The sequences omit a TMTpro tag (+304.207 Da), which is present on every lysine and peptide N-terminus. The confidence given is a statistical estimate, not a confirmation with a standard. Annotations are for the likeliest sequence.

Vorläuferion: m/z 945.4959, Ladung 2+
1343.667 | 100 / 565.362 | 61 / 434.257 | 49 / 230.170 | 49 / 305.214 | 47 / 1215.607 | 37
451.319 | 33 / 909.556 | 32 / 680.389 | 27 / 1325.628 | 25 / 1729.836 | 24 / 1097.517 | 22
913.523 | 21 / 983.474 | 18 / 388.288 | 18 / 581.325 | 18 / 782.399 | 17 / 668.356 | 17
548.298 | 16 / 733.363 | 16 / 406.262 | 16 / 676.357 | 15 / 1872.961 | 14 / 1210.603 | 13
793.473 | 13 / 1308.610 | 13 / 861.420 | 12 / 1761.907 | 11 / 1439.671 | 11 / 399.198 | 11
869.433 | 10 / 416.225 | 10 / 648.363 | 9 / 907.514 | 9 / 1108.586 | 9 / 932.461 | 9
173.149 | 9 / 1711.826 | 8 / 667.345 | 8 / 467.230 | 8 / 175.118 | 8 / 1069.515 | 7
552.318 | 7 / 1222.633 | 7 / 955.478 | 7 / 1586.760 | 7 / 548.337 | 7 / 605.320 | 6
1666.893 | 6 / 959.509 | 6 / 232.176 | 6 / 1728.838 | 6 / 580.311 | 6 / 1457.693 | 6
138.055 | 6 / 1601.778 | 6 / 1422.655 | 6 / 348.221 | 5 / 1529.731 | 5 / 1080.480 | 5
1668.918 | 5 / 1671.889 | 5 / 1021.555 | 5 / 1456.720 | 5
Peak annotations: 451.319 -> y1 | 565.362 -> y2 | 680.389 -> y3 | 793.473 -> y4 | 907.514 -> y5 | 1021.555 -> y6 | 1108.586 -> y7 | 1222.633 -> y8 | 1456.720 -> y10 | 434.257 -> b1 | 581.325 -> b2 | 668.356 -> b3 | 782.399 -> b4 | 869.433 -> b5 | 983.474 -> b6 | 1097.517 -> b7 | 1210.603 -> b8 | 1325.628 -> b9 | 1439.671 -> b10 | 548.337 -> y2-NH3 | 1080.480 -> b7-NH3 | 1308.610 -> b9-NH3 | 1422.655 -> b10-NH3 | 406.262 -> a1 | 955.478 -> a6 | 1069.515 -> a7 | 305.214 -> cleaved tag
Peptide call: EFSNSNNLDNK
Match confidence: confident
Calculated mass: 1888.9776 Da; Precursor mass error: -0.2 ppm; Observed mass: 1888.977 Da

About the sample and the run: Derived from Mus musculus. Experimental condition: strain: C57BL/6J; genotype: wild type; mixed in run: ages 6, 15, 24 and 30 months. Digested with trypsin. Instrument = Orbitrap Fusion Lumos.